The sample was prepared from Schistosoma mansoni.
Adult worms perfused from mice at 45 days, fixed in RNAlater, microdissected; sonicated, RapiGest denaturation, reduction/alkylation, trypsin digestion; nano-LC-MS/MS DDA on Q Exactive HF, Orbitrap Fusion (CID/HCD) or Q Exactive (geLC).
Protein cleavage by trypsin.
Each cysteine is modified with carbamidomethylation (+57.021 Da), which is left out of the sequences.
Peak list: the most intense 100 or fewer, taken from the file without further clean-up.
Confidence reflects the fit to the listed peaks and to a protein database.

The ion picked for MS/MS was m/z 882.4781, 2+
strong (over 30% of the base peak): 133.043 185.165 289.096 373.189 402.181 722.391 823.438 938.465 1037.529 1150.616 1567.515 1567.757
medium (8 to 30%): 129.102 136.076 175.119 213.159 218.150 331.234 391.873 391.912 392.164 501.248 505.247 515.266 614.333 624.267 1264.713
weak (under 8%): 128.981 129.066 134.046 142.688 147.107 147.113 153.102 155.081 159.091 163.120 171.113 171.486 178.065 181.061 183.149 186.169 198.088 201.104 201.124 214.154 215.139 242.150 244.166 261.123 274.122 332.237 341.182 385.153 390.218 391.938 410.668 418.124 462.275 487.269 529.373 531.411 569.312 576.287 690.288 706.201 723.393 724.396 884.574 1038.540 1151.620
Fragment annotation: y9 1037.529, y10 1150.616, internal-CQ 289.096, internal-LCQ 402.181, y6 722.391, y8 938.465, y7 823.438, C(cam) immonium 133.043, a2 185.165, b3 373.189, b2 213.159, internal-PYM 392.164, y1-H2O 129.102, Y immonium 136.076, internal-PYML 505.247, internal-LCQL 515.266, y2 218.150, b5 614.333, y3 331.234, b4 501.248, internal-PYMLA 576.287, y10+i 1151.620, y1 147.113, y4 462.275, y6+i 723.393, internal-PY 261.123, y2-NH3 201.124, internal-LC 274.122, internal-QL 242.150, y6+2i 724.396, y3+i 332.237, C(cam) immonium+i 134.046, internal-QL-CO 214.154, y9+i 1038.540, a2+i 186.169
Candidate: VLCQLIVDTPYMLAK
Reliability: confident
Modifications: only the fixed ones; Molecular formula: C80H134N18O22S2; Theoretical neutral mass: 1762.9362 Da; Error: +3.1 ppm; Intensity explained: 70%; Bonds covered: 12 of 14; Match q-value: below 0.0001